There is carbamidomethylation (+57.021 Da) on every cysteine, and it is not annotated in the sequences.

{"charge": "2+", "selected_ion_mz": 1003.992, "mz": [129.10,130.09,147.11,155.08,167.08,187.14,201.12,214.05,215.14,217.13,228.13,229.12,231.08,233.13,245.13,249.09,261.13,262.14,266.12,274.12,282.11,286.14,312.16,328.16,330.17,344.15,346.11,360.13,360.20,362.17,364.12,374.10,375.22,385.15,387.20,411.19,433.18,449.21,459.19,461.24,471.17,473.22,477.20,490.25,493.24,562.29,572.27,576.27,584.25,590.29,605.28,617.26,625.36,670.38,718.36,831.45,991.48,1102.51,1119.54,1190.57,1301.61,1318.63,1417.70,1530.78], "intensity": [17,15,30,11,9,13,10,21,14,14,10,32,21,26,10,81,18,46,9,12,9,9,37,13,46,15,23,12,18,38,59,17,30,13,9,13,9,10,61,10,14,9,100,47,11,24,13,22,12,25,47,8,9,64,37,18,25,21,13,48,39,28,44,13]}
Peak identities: 129.10: y1-H2O; 130.09: y1-NH3; 147.11: y1; 201.12: a2; 228.13: internal-VQ; 229.12: b2; 231.08: internal-TM[+15.9949]-H2O; 233.13: internal-M[+15.9949]I-CO; 249.09: internal-TM[+15.9949]; 261.13: internal-M[+15.9949]I; 262.14: y2; 274.12: internal-CL; 312.16: b3-H2O; 328.16: internal-QAQ; 330.17: b3; 344.15: internal-LDD; 346.11: internal-DTM[+15.9949]-H2O; 360.13: internal-AQC; 360.20: internal-M[+15.9949]IV; 362.17: internal-TM[+15.9949]I; 364.12: internal-DTM[+15.9949]; 375.22: y3; 387.20: internal-CLL; 449.21: a4; 459.19: b4-H2O; 461.24: internal-TM[+15.9949]IV; 473.22: internal-AQCL; 477.20: b4; 490.25: y4; 562.29: a5; 572.27: b5-H2O; 590.29: b5; 605.28: y5; 625.36: b6-CH4SO; 718.36: y6; 831.45: y7; 991.48: y8; 1102.51: y9-NH3; 1119.54: y9; 1190.57: y10; 1301.61: y11-NH3; 1318.63: y11; 1417.70: y12; 1530.78: y13
Top hit: IDTM[+15.9949]IVQAQCLLDDLDK (very high, 99%)
Intensity explained: 81% | Cleavages seen: 15 of 16 | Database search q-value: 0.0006 | Measured neutral mass: 2005.969 Da | Order not shown by the fragments: I1-D2

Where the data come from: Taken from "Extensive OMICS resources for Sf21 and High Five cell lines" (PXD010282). Species in the dataset: Spodoptera frugiperda and Trichoplusia ni. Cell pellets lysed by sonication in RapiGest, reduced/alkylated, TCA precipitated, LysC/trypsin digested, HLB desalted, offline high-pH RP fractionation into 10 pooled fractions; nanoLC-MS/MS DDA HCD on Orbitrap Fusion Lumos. Conditions of this sample: strain: Sf21; material: cells; extract: tryptic peptides, high pH reversed-phase prefractionated; method: MaxQuant Andromeda peak list, HCD FTMS. Enzyme used for proteolysis: trypsin. Where isotope peaks gave a fragment's charge, it was converted to its singly charged m/z.